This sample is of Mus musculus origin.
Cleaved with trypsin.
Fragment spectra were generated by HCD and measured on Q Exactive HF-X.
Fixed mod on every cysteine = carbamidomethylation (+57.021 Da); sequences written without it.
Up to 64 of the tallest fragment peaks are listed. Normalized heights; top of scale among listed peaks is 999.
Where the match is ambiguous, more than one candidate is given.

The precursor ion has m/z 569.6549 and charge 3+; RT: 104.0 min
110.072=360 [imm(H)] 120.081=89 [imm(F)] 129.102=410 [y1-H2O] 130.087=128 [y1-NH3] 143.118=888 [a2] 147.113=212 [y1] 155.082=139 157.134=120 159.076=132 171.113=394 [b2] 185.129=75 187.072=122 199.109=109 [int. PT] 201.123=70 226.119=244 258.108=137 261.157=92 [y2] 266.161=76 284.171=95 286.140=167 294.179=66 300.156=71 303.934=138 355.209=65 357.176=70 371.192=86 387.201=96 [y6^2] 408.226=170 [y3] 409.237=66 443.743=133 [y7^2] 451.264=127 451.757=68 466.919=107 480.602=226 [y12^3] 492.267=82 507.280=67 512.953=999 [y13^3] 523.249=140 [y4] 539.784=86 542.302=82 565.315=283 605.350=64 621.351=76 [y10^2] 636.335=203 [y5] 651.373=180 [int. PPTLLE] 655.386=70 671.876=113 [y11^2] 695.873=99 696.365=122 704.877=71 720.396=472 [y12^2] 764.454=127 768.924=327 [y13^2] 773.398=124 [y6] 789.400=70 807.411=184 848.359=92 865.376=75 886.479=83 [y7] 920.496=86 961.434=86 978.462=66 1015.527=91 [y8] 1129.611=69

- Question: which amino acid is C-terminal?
  K, lysine.

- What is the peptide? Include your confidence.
  GLPPTLLELHLDFNK (confidence 99%)